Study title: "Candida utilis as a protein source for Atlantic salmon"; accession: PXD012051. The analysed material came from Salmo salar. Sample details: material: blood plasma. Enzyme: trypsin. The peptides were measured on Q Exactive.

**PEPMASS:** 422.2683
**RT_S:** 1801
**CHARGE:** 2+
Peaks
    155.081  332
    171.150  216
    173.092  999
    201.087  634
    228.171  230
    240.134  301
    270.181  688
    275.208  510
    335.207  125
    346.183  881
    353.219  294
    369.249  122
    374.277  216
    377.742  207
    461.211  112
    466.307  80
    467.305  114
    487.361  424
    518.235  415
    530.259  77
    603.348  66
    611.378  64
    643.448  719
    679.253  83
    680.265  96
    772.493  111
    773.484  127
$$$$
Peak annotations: 275.208 is y2 +KK | 374.277 is y3 +V | 487.361 is y4 +L | 643.448 is y6 +GV | 772.493 is y7 +E | 201.087 is b2 +AE | 377.742 is y7-H2O++ | 173.092 is a2 | 228.171 is int VK | 270.181 is int GVL | 369.249 is int GVLV
Interpretation: AEGVLVKK
ID confidence: confident
Chemical formula: C38H70N10O11 | Calculated monoisotopic mass: 842.5226 Da | Precursor mass error: -0.6 ppm | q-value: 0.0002 | Measured neutral mass: 842.522 Da | Specificity: one end was not made by the enzyme | Order not shown by the fragments: G3-V4